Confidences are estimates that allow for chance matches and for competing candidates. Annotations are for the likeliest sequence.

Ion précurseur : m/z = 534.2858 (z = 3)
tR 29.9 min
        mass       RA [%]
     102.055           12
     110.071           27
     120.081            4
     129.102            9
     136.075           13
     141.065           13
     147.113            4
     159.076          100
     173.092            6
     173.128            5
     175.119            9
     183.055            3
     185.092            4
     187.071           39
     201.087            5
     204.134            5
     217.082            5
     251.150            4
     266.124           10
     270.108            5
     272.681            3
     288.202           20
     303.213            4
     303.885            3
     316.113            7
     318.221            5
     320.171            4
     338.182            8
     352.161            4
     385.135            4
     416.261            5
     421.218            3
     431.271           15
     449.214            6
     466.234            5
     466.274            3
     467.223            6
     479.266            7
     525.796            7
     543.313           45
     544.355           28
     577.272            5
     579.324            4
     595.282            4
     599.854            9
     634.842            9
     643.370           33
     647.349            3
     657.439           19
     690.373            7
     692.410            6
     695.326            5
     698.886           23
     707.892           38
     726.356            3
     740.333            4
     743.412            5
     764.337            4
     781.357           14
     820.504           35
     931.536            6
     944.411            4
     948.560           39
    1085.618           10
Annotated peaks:
- 102.055: imm E
- 110.071: imm H
- 129.102: y1-H2O
- 136.075: imm Y
- 147.113: y1
- 159.076: a2
- 173.092: int AE-CO
- 187.071: b2
- 201.087: int AE
- 217.082: int ES
- 251.150: int IH
- 266.124: int HQ
- 272.681: y4++
- 303.213: y2
- 316.113: b3
- 320.171: int SIH-H2O
- 338.182: int SIH
- 385.135: b4-H2O
- 431.271: y3
- 466.274: y7-NH3++
- 467.223: int ESIH
- 543.313: y8++
- 544.355: y4
- 599.854: y9++
- 643.370: y10++
- 657.439: y5
- 698.886: y11-H2O++
- 707.892: y11++
- 743.412: y12++
- 820.504: y6
- 931.536: y7-NH3
- 944.411: b8
- 948.560: y7
- 1085.618: y8
Match: DAESIHQYLLQRK (confidence 99%)
Error: -0.8 ppm | Share of listed intensity explained: 76% | Bonds covered: 12 of 12 | Protein: Puromycin-sensitive aminopeptidase (NPEPPS, P55786) | Protein positions: 901-913 | Species: Homo sapiens | Order not fixed by the main ion series: none

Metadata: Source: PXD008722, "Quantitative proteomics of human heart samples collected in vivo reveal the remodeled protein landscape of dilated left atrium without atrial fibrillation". Material from Homo sapiens was analysed. Recorded for this sample: material: right atrium biopsy; clinical group: mitral valve regurgitation; fraction: 12. The sample was digested using trypsin. These are HCD spectra acquired on Q Exactive.